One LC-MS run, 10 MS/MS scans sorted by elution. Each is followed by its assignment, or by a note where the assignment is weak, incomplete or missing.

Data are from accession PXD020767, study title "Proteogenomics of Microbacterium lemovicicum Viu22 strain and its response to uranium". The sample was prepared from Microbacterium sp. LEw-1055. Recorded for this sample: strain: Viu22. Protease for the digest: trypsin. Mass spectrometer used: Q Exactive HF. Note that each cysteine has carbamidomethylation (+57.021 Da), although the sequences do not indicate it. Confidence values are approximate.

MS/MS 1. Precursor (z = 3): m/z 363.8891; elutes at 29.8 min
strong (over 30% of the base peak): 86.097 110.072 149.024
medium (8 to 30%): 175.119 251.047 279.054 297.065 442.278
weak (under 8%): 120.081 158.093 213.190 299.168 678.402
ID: LNAIVHPAVR [likely]; or LNALVHPAVR [unlikely]
I/L variants: identical fragment masses.
Fragment matches (top candidate):
86.097  Imm-L/I
110.072  Imm-H
158.093  y(1)-NH3
175.119  y(1)
299.168  b(3)
442.278  y(4)
678.402  y(6)

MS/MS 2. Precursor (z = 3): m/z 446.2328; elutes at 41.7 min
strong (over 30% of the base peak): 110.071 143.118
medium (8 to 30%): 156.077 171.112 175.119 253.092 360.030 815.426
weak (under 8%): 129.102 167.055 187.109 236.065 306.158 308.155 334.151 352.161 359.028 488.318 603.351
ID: GIVDHPDDVTIR [probable]
Fragment matches:
110.071  Imm-H
143.118  a(2)
171.112  b(2)
175.119  y(1)
253.092  internal DH
352.161  internal VDH
488.318  y(4)
603.351  y(5)
815.426  y(7)

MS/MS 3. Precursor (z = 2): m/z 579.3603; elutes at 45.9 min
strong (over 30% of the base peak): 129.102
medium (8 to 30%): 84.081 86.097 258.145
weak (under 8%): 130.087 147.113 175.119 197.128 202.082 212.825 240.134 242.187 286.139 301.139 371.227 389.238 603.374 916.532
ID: LKEAITLIEK [confident]
Fragment matches:
84.081  Imm-K-NH3
86.097  Imm-L/I
129.102  y(1)-H2O
130.087  y(1)-NH3
147.113  y(1)
242.187  b(2)
258.145  y(2)-H2O
371.227  b(3)
389.238  y(3)
603.374  y(5)
916.532  y(8)

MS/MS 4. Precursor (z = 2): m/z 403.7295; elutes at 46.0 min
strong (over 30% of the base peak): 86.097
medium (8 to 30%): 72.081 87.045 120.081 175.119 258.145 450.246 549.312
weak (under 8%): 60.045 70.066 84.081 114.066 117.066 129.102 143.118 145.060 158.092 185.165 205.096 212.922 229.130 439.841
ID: SGLVGFAR [probable]
Fragment matches:
60.045  a(1)
72.081  Imm-V
86.097  Imm-L/I
117.066  a(2)
120.081  Imm-F
145.060  b(2)
158.092  y(1)-NH3
175.119  y(1)
205.096  internal GF
229.130  y(2)-NH3
258.145  b(3)
450.246  y(4)
549.312  y(5)

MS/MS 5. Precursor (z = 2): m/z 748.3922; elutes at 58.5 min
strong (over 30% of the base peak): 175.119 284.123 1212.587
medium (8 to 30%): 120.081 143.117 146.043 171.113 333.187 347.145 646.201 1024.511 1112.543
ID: VAITSGEYTQLTGR [probable]
Fragment matches:
143.117  a(2)
171.113  b(2)
175.119  y(1)
333.187  y(3)
1024.511  y(9)
1212.587  y(11)

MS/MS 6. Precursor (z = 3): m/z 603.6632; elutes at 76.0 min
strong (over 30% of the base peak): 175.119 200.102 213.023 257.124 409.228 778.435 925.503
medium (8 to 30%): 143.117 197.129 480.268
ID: AQGAQTLTLFGLQAPHR [probable]
Fragment matches:
175.119  y(1)
200.102  b(2)
257.124  b(3)
409.228  y(3)
480.268  y(4)
778.435  y(7)
925.503  y(8)

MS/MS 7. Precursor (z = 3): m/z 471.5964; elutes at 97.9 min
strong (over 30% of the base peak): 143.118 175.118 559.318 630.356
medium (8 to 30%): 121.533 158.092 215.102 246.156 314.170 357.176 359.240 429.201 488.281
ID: AVVDVDALAAEIAR [probable]
Fragment matches:
143.118  a(2)
158.092  y(1)-NH3
175.118  y(1)
215.102  internal VD
246.156  y(2)
314.170  internal VVD
359.240  y(3)
488.281  y(4)
559.318  y(5)
630.356  y(6)

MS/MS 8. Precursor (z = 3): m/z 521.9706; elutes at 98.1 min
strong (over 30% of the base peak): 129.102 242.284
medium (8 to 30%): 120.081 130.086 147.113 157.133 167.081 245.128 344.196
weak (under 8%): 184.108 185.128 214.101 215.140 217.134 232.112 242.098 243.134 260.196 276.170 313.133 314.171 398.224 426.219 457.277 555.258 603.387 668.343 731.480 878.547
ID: QMALELFKPFVIK [probable]
Fragment matches:
120.081  Imm-F
129.102  y(1)-H2O
130.086  y(1)-NH3
147.113  y(1)
232.112  a(2)
242.098  b(2)-H2O
260.196  y(2)
313.133  b(3)-H2O
314.171  internal ALE
344.196  internal PFV
426.219  b(4)-H2O
457.277  internal PFVI
555.258  b(5)-H2O
603.387  y(5)
668.343  b(6)-H2O
731.480  y(6)
878.547  y(7)

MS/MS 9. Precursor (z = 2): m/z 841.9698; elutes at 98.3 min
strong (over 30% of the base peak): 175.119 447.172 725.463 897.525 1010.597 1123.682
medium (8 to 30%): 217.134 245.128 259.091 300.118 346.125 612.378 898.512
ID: TSEEIILGDLPAGIVR [probable]
Fragment matches:
175.119  y(1)
259.091  internal EE
300.118  b(3)-H2O
346.125  internal SEE
447.172  b(4)
612.378  y(6)
725.463  y(7)
1010.597  y(10)
1123.682  y(11)

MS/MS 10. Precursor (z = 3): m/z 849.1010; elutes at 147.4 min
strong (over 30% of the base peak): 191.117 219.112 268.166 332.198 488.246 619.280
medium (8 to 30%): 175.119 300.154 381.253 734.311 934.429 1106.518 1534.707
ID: AFLADPAVLILDEATASLDMPSER [probable]
Fragment matches:
175.119  y(1)
191.117  a(2)
219.112  b(2)
268.166  internal PAV
300.154  internal LAD
332.198  b(3)
488.246  y(4)
619.280  y(5)
734.311  y(6)
934.429  y(8)
1106.518  y(10)
1534.707  y(14)